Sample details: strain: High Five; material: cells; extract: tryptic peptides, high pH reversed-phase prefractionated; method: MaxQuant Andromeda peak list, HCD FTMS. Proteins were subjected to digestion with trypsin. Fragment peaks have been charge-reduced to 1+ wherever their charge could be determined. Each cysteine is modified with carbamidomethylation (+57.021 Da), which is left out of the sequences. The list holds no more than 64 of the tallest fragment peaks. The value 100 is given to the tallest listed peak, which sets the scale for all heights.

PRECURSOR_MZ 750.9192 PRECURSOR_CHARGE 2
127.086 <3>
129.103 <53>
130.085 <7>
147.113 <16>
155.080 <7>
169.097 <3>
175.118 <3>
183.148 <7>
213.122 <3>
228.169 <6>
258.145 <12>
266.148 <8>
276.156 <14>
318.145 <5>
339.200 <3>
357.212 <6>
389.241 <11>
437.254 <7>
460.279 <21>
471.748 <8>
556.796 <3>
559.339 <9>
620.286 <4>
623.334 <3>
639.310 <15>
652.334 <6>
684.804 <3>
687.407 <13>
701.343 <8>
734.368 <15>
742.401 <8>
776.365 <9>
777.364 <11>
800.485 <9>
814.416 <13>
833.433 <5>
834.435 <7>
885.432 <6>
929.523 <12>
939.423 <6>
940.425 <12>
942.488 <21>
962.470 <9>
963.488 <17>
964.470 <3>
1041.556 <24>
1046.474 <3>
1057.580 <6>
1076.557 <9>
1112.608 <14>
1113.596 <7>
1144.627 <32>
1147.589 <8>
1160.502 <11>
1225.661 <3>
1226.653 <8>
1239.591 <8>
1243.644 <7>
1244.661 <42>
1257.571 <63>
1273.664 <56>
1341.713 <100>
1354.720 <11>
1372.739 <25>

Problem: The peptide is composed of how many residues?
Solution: 13 residues long.

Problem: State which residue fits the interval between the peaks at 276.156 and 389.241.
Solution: Gap of 113.085 observed, consistent with residue mass 113.084 for leucine or isoleucine (L/I).

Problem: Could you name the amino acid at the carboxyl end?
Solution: Lysine [K].

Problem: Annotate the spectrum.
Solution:
- 147.11: y1 +K
- 276.16: y2 +E
- 389.24: y3 +L
- 460.28: y4 +A
- 559.34: y5 +V
- 687.41: y6 +Q
- 800.49: y7 +I
- 929.52: y8 +E
- 1057.58: y9 +Q
- 1144.63: y10 +S
- 1273.66: y11 +E
- 1372.74: y12 +V
- 228.17: b2 +KV
- 357.21: b3 +E
- 701.34: b6 +SQE
- 814.42: b7 +I
- 942.49: b8 +Q
- 471.75: b8^2+
- 1041.56: b9 +V
- 1112.61: b10 +A
- 556.80: b10^2+
- 1225.66: b11 +L
- 1354.72: b12 +E
- 129.10: y1-H2O
- 130.09: y1-NH3
- 258.15: y2-H2O
- 339.20: b3-H2O
- 742.40: precursor-NH3^2+

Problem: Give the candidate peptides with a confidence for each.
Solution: KVESQEIQVALEK
Confidence in the match: 0.99
Also possible: none found

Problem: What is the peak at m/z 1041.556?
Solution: m/z 1041.556, ion b9, the first 9 residues (KVESQEIQV), charge 1+.

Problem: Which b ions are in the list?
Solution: b2, b3, b6, b7, b8, b9, b10, b11 and b12.

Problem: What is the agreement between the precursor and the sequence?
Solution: Referenced to the computed m/z of 750.9170, the error is +2.9 ppm.